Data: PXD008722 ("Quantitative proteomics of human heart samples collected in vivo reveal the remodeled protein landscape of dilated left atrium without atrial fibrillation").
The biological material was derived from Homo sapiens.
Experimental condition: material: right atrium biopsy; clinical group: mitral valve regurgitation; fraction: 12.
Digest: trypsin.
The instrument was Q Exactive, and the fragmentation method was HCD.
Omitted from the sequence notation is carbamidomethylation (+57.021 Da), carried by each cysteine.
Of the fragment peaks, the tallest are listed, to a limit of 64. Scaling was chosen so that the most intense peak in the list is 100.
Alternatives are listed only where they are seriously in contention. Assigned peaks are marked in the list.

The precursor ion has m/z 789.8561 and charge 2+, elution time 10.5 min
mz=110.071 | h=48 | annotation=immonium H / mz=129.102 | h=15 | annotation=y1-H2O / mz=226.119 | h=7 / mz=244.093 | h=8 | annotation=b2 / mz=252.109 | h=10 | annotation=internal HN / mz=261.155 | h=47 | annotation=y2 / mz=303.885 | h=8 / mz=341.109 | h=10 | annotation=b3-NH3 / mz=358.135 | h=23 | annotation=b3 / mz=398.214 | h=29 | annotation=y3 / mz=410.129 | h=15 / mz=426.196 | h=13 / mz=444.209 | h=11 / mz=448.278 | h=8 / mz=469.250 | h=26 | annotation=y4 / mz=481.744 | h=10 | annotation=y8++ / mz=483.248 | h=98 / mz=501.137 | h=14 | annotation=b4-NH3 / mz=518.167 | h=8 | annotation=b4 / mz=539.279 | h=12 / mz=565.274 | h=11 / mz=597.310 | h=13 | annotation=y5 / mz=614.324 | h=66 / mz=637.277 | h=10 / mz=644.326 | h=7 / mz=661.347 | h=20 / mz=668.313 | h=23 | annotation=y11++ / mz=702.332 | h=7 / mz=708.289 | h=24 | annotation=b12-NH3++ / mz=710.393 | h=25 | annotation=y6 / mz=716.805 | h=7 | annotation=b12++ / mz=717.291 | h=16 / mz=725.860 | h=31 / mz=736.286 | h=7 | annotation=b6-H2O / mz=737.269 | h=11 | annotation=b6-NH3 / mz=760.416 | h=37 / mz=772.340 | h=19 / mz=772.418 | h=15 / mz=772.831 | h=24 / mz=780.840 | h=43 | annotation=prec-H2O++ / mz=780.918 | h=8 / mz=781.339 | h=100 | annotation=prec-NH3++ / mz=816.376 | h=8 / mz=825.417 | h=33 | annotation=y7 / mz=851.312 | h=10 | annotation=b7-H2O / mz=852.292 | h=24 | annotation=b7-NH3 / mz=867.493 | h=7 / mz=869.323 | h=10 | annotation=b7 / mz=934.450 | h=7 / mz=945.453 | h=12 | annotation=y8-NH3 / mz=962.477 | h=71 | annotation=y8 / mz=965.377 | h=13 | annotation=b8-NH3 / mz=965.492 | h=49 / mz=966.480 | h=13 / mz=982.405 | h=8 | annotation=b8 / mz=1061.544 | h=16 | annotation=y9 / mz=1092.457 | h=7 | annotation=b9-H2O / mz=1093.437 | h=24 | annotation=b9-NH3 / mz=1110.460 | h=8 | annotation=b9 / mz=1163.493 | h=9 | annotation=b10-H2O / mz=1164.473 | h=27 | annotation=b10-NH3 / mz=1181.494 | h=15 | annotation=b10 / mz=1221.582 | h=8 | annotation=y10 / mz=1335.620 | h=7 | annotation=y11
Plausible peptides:
#1 QDNCVHDLQAHNK - confident, 99%
PTMs: only the fixed ones | Formula: C63H99N23O23S | Mass error: -1.8 ppm | Explained intensity: 60% | Cleavages seen: 11 of 12 | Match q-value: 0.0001 | Protein match: F-box-like/WD repeat-containing protein TBL1XR1 (TBL1XR1, Q9BZK7) | Residues: 380-392 | Taxon: Homo sapiens | Order not fixed by the main ion series: Q1-D2